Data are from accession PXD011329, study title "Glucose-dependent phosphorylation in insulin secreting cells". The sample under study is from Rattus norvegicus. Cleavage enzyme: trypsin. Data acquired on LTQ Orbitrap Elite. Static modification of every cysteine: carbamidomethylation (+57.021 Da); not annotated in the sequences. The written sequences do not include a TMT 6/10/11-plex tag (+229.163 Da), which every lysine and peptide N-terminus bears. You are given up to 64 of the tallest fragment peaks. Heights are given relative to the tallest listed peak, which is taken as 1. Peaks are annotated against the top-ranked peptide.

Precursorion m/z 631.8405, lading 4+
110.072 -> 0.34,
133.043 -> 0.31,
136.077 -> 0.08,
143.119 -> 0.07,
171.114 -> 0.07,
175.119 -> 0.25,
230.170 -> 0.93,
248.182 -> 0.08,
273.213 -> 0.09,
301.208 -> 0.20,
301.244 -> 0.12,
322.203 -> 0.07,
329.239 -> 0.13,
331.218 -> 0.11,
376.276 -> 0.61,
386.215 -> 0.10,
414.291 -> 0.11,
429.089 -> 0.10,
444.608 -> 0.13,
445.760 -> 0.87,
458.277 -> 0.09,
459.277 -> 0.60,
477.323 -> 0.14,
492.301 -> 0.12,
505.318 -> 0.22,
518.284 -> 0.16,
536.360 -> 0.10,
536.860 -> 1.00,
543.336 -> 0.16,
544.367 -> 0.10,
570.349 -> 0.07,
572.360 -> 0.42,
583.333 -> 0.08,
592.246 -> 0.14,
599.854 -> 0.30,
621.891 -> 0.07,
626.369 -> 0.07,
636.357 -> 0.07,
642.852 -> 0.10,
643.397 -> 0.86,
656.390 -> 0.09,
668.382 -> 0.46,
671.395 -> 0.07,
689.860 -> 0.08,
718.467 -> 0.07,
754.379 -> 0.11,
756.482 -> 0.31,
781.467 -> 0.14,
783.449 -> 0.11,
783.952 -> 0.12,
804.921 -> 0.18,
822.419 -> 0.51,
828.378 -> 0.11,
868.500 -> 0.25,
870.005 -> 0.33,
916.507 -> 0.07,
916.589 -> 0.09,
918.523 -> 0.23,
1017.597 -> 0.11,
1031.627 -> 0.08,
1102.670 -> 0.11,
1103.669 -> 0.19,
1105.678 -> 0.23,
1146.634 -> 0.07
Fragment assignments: 376.276 -> y1 +K, 505.318 -> y2 +E, 668.382 -> y3 +Y, 781.467 -> y4 +I, 918.523 -> y5 +H, 1017.597 -> y6 +V, 1146.634 -> y7 +E, 804.921 -> y11^2+, 331.218 -> b1 +T, 459.277 -> b2 +Q, 572.360 -> b3 +I, 643.397 -> b4 +A, 756.482 -> b5 +I, 916.507 -> b6 +C, 689.860 -> b10^2+, 754.379 -> b11^2+ +E, 626.369 -> b4-17, 544.367 -> a3, 592.246 -> internal PNNHE, 110.072 -> immonium H, 133.043 -> immonium C(cam), 136.077 -> immonium Y, 230.170 -> cleaved tag
Peptide call: TQIAICPNNHEVHIYEK (99%)
PTMs: only the fixed ones
Elemental formula: C106[13C]8H180N28[15N]2O32S
Theoretical neutral mass: 2523.3310 Da
Mass error: +0.8 ppm
Matched intensity: 48%
Bond coverage: 13 of 16
Protein's organism: Rattus norvegicus
Observed mass: 2523.333 Da
Residues the ladder does not order: P7-H10